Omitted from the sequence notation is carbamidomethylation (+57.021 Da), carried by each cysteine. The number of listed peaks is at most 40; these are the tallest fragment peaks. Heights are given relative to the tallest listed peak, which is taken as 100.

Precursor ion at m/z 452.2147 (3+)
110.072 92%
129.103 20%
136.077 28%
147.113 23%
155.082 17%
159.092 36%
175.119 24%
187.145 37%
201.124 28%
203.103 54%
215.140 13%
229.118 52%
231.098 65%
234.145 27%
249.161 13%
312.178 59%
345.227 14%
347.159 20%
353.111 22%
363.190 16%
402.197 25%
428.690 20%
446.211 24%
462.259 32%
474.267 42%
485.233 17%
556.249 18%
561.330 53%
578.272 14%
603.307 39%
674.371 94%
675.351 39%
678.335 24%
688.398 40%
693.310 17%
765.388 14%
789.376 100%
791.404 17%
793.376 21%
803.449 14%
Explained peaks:
mz,ion
110.07,H immonium
312.18,y2
159.09,W immonium
136.08,Y immonium
446.21,parent-H2O+++
175.12,y1
347.16,y5++
428.69,y6++
556.25,y4
485.23,y7++
693.31,y5
578.27,y8++
Interpretation: QAWLYHEDHR - 99%
PTMs: none
Error: +0.6 ppm
Precursor neutral mass: 1353.622 Da
Stretches of unproven order: Q1-A2, E7-D8
Probable co-eluting peptide: LDAEEVAR (2+, m/z 451.73): b2 229.12, y3 345.23, y4 474.27, y5 603.31, y7 789.38

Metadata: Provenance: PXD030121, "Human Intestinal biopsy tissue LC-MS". Derived from Homo sapiens. The protease used was trypsin. These are HCD spectra acquired on Orbitrap Exploris 480.